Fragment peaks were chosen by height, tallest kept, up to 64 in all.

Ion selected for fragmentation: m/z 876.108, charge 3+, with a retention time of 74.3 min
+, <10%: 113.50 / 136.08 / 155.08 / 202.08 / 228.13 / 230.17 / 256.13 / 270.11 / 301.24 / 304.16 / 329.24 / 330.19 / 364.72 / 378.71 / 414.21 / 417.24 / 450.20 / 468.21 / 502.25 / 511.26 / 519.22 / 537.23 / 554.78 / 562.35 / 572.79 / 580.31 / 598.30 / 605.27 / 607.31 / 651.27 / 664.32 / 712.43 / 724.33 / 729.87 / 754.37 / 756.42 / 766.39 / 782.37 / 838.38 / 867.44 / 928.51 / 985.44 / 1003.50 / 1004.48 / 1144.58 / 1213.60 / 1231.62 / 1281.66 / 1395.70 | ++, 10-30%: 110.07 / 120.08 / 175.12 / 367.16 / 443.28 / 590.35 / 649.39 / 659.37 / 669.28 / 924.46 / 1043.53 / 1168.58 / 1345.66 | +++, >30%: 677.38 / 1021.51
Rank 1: (+229.16)-VNFSPPGDTSNLFPGTWYLER
Probability: 0.99
Could also be: -
PTMs: a TMT 6/10/11-plex tag on the N-terminus; Theoretical neutral mass: 2625.3066 Da; Share of listed intensity explained: 80%; Bonds covered: 18 of 20; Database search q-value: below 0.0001; Source protein: Hydroxymethylglutaryl-CoA synthase, mitochondrial (Hmgcs2, P54869); Residues: 474-494; Measured neutral mass: 2625.302 Da; Order not shown by the fragments: P5-G7
Labelled peaks: 175.12 -> y(1); 304.16 -> y(2); 417.24 -> y(3); 580.31 -> y(4); 766.39 -> y(5); 867.44 -> y(6); 924.46 -> y(7); 1021.51 -> y(8); 511.26 -> y(8)++; 1168.58 -> y(9); 1281.66 -> y(10); 1395.70 -> y(11); 329.24 -> b(1); 443.28 -> b(2); 590.35 -> b(3); 677.38 -> b(4); 928.51 -> b(7); 1043.53 -> b(8); 1144.58 -> b(9); 1231.62 -> b(10); 1345.66 -> b(11); 1003.50 -> y(8)-H2O; 1004.48 -> y(8)-NH3; 502.25 -> y(8)-H2O++; 659.37 -> b(4)-H2O; 756.42 -> b(5)-H2O; 1213.60 -> b(10)-H2O; 301.24 -> a(1); 562.35 -> a(3); 649.39 -> a(4); 155.08 -> int(PG); 202.08 -> int(SN); 228.13 -> int(NL); 256.13 -> int(PGT); 270.11 -> int(PGD); 367.16 -> int(PPGD); 468.21 -> int(PPGDT); 605.27 -> int(PGTWY); 120.08 -> immonium F; 136.08 -> immonium Y; 230.17 -> tag ion

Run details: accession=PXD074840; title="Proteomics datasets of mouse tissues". The sample originates from Mus musculus. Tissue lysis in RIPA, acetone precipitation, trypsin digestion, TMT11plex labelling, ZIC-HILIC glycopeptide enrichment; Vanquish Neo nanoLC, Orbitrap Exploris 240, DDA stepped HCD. Sample conditions: strain: C57BL/6N; sex: male and female mixed in TMT set. Proteolytic enzyme: trypsin. Acquisition details: instrument Orbitrap Exploris 240, fragmentation HCD.